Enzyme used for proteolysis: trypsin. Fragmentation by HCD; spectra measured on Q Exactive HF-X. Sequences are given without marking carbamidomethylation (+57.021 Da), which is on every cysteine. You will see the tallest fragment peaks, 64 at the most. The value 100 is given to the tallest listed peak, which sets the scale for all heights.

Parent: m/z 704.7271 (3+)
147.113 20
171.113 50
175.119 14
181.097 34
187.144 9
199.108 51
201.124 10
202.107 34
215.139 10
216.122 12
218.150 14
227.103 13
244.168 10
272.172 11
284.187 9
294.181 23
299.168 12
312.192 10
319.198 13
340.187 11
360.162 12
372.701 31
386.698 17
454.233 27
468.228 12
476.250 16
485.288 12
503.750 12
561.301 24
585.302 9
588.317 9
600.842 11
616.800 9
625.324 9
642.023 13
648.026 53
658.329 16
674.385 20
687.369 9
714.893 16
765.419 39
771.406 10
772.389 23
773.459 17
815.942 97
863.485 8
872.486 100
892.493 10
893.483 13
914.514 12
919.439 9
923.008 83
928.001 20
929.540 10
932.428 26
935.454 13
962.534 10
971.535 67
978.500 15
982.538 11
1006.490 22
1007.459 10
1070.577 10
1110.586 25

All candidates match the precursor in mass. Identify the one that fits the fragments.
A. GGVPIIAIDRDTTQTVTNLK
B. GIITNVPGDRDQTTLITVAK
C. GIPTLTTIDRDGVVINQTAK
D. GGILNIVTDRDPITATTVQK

C: GIPTLTTIDRDGVVINQTAK.

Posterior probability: 99%
Peak assignments:
- y1, 147.113
- b2, 171.113
- internal PT-H2O, 181.097
- internal TL-CO, 187.144
- internal PT, 199.108
- y2-NH3, 201.124
- internal TL, 215.139
- y2, 218.150
- internal IPT-H2O, 294.181
- internal IPT, 312.192
- y3, 319.198
- y5, 561.301
- y11^2+, 600.842
- y18^3+, 648.026
- y6, 674.385
- y13^2+, 714.893
- y14^2+, 765.419
- y7, 773.459
- y15^2+, 815.942
- y16-H2O^2+, 863.485
- y16^2+, 872.486
- y17^2+, 923.008
- y9, 929.540
- y18-H2O^2+, 962.534
- y18^2+, 971.535